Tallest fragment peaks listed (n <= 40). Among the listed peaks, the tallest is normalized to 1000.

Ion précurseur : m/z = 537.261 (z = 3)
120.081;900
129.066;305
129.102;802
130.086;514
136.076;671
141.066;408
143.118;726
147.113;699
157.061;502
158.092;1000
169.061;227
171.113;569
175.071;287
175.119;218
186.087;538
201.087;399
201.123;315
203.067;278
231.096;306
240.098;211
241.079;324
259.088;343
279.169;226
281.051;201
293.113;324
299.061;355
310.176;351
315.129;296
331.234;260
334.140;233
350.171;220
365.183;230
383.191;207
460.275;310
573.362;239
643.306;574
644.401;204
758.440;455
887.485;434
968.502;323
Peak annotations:
mz,ion
147.11,y1 +K
203.07,b2 +SD
129.10,y1-H2O
130.09,y1-NH3
175.07,a2
136.08,Imm-Y
Best candidate: SDEQYEVIERVDK
Confidence: toss-up
Measured neutral mass: 1608.761 Da

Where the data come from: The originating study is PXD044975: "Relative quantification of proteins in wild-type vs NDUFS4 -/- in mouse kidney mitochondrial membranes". This one is from Mus musculus. The sample: material: kidney mitochondrial membranes; genotype: Ndufs4 knockout (-/-); health: Leigh syndrome model; time: age 4-5 weeks. Cleavage enzyme: trypsin. Spectra were acquired by HCD fragmentation; the instrument was Q Exactive HF.